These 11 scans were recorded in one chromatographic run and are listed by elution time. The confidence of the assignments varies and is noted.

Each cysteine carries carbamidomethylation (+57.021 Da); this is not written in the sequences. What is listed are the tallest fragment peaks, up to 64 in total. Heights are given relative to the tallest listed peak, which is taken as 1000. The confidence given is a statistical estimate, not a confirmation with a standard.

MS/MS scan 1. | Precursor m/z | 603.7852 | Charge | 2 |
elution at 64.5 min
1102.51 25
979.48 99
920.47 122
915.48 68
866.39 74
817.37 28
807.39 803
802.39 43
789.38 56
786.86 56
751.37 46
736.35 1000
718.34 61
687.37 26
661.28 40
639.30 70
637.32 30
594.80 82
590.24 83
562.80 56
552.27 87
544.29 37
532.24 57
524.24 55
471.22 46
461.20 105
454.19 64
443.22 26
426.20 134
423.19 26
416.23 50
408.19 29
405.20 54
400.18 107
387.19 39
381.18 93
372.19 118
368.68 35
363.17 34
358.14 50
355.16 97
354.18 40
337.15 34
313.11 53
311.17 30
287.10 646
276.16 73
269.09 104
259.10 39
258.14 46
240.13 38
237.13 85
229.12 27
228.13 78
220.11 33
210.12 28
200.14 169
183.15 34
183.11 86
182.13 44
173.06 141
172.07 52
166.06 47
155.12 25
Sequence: N[Deamidated]GNIAPSFEEK
Est. probability: 0.95
Competing matches: none
Mods: deamidation on N1
Precursor error: -0.5 ppm
Bonds covered: 8 of 10
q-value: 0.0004
Species: Aquifex aeolicus
Order not fixed by the main ion series: N1-G2, E10-K11
Identified fragments: 736.35: y6, 807.39: y7, 287.10: b3, 200.14: NI-CO internal, 173.06: b2, 920.47: y8, 372.19: a4, 400.18: b4, 461.20: PSFE internal, 269.09: b3-H2O, 552.27: y4, 590.24: PSFEE internal, 228.13: NI internal, 276.16: y2, 639.30: y5, 454.19: b5-NH3, 718.34: y6-H2O, 789.38: y7-H2O, 405.20: y3, 172.07: GN internal, 258.14: y2-H2O, 471.22: b5, 387.19: y3-H2O, 259.10: a3, 368.68: y6++, 443.22: a5

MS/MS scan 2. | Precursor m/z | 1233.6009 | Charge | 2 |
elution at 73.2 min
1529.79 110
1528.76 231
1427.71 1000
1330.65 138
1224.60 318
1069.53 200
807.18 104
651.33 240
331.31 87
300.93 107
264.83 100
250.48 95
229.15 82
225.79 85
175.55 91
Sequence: QQAPQQQQTPPPQTQQPMFTR isolated at M+1
Est. probability: 0.85
Competing matches: none
Mods: none
Bonds covered: 5 of 20
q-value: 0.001
Species: Aquifex aeolicus
Order not fixed by the main ion series: Q1-A3, P4-Q8, P11-Q16, P17-R21
Identified fragments: 1427.71: y12, 1224.60: precursor-NH3++, 651.33: y5, 1528.76: y13, 1069.53: y18++, 1330.65: y11

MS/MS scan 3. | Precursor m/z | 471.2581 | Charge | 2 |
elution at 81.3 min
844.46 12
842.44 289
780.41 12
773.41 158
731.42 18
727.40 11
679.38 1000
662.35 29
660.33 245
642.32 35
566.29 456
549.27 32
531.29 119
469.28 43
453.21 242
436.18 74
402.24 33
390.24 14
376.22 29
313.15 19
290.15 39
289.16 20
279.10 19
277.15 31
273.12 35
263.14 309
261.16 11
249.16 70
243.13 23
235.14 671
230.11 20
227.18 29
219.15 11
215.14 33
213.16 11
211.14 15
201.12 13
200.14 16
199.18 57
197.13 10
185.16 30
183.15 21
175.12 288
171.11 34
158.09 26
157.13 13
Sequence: VYLLYDR
Est. probability: 0.99
Competing matches: none
Mods: none
Precursor error: -0.2 ppm
Bonds covered: 6 of 6
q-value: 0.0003
Species: Aquifex aeolicus
Peptide ends: one end was not made by the enzyme
Order not fixed by the main ion series: none
Identified fragments: 679.38: y5, 235.14: a2, 566.29: y4, 263.14: b2, 842.44: y6, 175.12: y1, 453.21: y3, 436.18: y3-NH3, 249.16: YL-CO internal, 199.18: LL-CO internal, 290.15: y2, 273.12: y2-NH3, 549.27: y4-NH3, 277.15: YL internal, 376.22: b3, 662.35: y5-NH3, 227.18: LL internal, 158.09: y1-NH3, 279.10: YD internal, 390.24: YLL internal

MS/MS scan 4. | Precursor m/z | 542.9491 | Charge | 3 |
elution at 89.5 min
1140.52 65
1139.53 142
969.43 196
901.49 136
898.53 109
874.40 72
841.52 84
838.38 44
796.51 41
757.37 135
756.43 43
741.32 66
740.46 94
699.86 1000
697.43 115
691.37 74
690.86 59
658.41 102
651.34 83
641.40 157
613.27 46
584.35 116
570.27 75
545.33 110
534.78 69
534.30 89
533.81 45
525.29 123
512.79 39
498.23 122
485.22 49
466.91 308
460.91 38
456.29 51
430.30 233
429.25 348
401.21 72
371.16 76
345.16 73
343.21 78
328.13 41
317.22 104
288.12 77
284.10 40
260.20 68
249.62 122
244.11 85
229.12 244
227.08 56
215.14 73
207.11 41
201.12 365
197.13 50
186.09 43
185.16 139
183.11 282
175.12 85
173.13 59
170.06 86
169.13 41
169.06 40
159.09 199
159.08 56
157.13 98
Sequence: LDPERN[Deamidated]NELDLGIK
Est. probability: 0.70
Competing matches: LDPERNN[Deamidated]ELDLGIK - 0.25
The peaks do not settle the modification site.
Species: Aquifex aeolicus
Identified fragments for the leading candidate: 699.86: y12++, 201.12: a2, 466.91: y12+++, 229.12: b2, 430.30: y4, 969.43: b8, 901.49: y8, 757.37: y13++, 498.23: DPER internal, 545.33: y5, 317.22: y3, 658.41: y6, 651.34: y11++, 260.20: y2, 741.32: PERN[Deamidated]NE internal, 690.86: y12-H2O++, 485.22: b8++

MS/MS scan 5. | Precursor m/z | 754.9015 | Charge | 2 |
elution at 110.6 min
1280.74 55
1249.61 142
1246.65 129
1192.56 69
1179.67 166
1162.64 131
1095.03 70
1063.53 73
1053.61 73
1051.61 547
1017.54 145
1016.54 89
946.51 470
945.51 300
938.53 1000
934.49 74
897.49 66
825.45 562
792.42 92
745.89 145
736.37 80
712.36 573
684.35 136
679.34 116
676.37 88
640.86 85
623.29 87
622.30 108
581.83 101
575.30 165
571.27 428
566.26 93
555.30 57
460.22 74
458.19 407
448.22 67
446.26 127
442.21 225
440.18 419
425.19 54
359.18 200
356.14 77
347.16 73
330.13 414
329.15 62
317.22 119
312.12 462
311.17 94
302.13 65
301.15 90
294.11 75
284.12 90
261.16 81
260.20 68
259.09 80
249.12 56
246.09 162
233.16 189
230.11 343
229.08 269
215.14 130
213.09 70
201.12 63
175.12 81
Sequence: [Formyl]-EATQILIHEEGIK
Est. probability: 0.90
Competing matches: none
Mods: formylation on the N-terminus
Precursor error: +0.1 ppm
Bonds covered: 10 of 12
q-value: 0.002
Species: Aquifex aeolicus
Order not fixed by the main ion series: E1-A2, I12-K13
Identified fragments: 938.53: y8, 712.36: y6, 825.45: y7, 1051.61: y9, 312.12: b3-H2O, 571.27: b5, 440.18: b4-H2O, 330.13: b3, 458.19: b4, 230.11: TQ internal, 229.08: b2, 1179.67: y10, 575.30: y5, 745.89: precursor-H2O++, 1249.61: b11, 684.35: b6, 1162.64: y10-NH3, 446.26: y4, 317.22: y3, 581.83: y10-NH3++, 301.15: ATQ internal, 640.86: y11++, 259.09: EE internal, 1063.53: b9, 260.20: y2, 302.13: a3

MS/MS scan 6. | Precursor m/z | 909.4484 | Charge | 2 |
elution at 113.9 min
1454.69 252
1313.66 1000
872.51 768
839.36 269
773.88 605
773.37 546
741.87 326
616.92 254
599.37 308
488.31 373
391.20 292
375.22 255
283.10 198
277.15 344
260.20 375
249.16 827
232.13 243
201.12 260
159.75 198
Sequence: YINNPDNDPSSIIDLK
Est. probability: 0.90
Competing matches: none
Mods: none
Precursor error: -1.1 ppm
Bonds covered: 7 of 15
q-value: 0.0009
Species: Aquifex aeolicus
Peptide ends: one end was not made by the enzyme
Order not fixed by the main ion series: Y1-I2, P5-D8, P9-I12, L15-K16
Identified fragments: 1313.66: y12, 249.16: a2, 872.51: y8, 260.20: y2, 488.31: y4, 277.15: b2, 391.20: b3, 201.12: SI internal, 375.22: y3

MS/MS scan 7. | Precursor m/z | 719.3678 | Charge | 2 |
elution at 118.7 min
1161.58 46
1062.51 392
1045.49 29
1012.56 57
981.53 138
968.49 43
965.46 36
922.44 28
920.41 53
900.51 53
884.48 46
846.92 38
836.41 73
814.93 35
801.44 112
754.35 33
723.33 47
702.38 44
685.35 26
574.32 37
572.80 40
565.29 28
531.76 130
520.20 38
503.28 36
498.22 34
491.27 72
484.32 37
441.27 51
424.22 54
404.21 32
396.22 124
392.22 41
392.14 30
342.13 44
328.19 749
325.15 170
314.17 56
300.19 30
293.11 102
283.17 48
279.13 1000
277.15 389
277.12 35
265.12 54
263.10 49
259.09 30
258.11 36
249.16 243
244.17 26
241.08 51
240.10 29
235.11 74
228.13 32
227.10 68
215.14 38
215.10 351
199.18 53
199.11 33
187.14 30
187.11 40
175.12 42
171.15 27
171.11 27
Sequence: YLVPELEGENFK
Est. probability: 0.80
Competing matches: none
Identified fragments: 1062.51: y9, 277.15: b2, 249.16: a2, 531.76: y9++, 836.41: y7, 723.33: y6, 1161.58: y10, 965.46: y8, 1045.49: y9-NH3

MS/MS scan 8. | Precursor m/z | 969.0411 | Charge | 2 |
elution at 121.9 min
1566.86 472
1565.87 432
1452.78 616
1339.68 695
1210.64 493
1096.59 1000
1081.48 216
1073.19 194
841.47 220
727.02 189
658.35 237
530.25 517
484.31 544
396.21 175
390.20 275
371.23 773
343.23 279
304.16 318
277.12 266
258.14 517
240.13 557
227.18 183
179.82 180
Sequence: GSLIILENPEVLKPEER isolated at M+1
Est. probability: 0.99
Competing matches: none
Mods: none
Bonds covered: 9 of 16
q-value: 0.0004
Species: Aquifex aeolicus
Order not fixed by the main ion series: G1-L3, P9-L12, P14-E15, E16-R17
Identified fragments: 1096.59: y9, 371.23: b4, 1339.68: y11, 1452.78: y12, 240.13: b3-H2O, 484.31: b5, 530.25: y4, 258.14: b3, 1210.64: y10, 1565.87: y13, 304.16: y2, 343.23: a4, 658.35: y5, 227.18: LI internal

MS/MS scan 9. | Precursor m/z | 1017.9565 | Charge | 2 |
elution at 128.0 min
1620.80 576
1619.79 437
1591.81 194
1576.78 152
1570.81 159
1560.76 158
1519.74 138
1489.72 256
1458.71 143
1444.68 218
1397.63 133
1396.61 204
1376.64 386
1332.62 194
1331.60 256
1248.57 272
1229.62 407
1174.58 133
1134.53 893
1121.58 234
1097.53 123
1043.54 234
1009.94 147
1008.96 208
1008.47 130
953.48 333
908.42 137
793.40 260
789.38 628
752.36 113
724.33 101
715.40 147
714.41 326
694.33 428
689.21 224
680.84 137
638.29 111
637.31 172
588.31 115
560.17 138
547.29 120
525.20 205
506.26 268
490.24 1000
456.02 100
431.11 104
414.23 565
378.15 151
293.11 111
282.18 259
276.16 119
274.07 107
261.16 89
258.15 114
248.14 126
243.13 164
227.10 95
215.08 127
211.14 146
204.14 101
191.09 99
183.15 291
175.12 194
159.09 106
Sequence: MTYEIM[Oxidation]NPEDVGFPMSR isolated at M+2
Est. probability: 0.90
Competing matches: none
Mods: oxidation on M6
Bonds covered: 10 of 16
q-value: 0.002
Species: Aquifex aeolicus
Order not fixed by the main ion series: M1-E4, P8-E9, P14-S16
Identified fragments: 490.24: y4, 1134.53: y10, 694.33: y6, 1248.57: y11, 793.40: y7, 1331.60: y12-CH4SO, 1444.68: y13-CH4SO, 525.20: b4, 175.12: y1, 637.31: y5, 378.15: b3-H2O, 908.42: y8, 215.08: b2-H2O, 638.29: b5

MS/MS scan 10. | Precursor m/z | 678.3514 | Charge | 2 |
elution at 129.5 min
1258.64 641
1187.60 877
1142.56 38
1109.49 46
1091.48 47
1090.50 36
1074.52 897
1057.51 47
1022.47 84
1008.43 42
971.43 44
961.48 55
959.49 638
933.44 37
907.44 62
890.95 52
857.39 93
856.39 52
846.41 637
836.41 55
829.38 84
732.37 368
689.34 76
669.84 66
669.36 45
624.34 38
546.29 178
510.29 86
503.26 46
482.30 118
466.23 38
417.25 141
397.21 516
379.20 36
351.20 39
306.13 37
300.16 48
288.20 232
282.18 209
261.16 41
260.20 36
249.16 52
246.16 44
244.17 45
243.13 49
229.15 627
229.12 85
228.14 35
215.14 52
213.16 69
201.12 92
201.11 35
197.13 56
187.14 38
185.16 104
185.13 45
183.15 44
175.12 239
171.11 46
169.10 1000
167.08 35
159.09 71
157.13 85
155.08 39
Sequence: PALDLNWEELR
Est. probability: 0.99
Competing matches: none
Mods: none
Precursor error: +0.1 ppm
Bonds covered: 10 of 10
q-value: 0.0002
Species: Aquifex aeolicus
Order not fixed by the main ion series: none
Identified fragments: 169.10: b2, 1074.52: y8, 1187.60: y9, 1258.64: y10, 959.49: y7, 846.41: y6, 397.21: b4, 732.37: y5, 175.12: y1, 288.20: y2, 282.18: b3, 546.29: y4, 417.25: y3, 482.30: a5, 201.12: LD-CO internal, 510.29: b5, 157.13: AL-CO internal, 229.12: LD internal, 829.38: y6-NH3, 159.09: imm. W, 669.84: precursor-NH3++, 215.14: EL-CO internal, 243.13: EL internal, 300.16: ALD internal, 185.13: AL internal, 624.34: b6, 379.20: b4-H2O, 228.14: LN internal

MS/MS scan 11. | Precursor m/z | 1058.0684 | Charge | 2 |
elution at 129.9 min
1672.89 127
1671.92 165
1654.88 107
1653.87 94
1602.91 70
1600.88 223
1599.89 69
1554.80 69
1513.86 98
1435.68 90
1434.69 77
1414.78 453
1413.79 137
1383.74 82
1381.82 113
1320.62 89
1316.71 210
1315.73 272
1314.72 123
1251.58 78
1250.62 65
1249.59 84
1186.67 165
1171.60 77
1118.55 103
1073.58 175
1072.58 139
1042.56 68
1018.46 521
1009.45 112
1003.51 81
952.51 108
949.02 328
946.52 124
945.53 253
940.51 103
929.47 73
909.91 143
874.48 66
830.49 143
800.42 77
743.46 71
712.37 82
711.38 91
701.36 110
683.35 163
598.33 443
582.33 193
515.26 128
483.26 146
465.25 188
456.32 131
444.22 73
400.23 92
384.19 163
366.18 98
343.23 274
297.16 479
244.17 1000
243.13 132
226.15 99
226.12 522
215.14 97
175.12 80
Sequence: AFPQASVVELQN[Deamidated]STSVIVPK
Est. probability: 0.95
Competing matches: none
Mods: deamidation on N12
Precursor error: -1.7 ppm
Bonds covered: 14 of 19
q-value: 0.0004
Species: Aquifex aeolicus
Order not fixed by the main ion series: A1-F2, P3-Q4, T14-V16, P19-K20
Identified fragments: 244.17: y2, 226.12: PQ internal, 297.16: PQA internal, 1414.78: y13, 949.02: y18++, 343.23: y3, 945.53: y9, 1600.88: y15, 582.33: PQASVV internal, 1073.58: y10, 1186.67: y11, 1671.92: y16, 384.19: PQAS internal, 683.35: b7-H2O, 483.26: PQASV internal, 830.49: y8, 243.13: EL internal, 456.32: y4, 515.26: b5, 701.36: b7, 1654.88: y16-NH3, 940.51: y18-NH3++, 226.15: y2-H2O, 1513.86: y14, 215.14: EL-CO internal, 800.42: b8, 929.47: b9, 444.22: b4, 743.46: y7, 1042.56: b10

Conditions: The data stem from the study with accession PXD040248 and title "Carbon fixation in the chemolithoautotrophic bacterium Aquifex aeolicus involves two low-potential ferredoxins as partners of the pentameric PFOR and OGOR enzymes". The sample comes from Aquifex aeolicus. Shotgun proteomic profiling of the chemolithoautotrophic hyperthermophile Aquifex aeolicus grown on hydrogen, thiosulfate and CO2, to check which carbon fixation enzymes (reverse TCA cycle, putative Wood-Ljungdahl-like pathway) are produced. These two runs are duplicate total-protein extracts prepared with the S-Trap method; there is no experimental contrast. The digestion used trypsin. Run on Q Exactive, fragmented with HCD.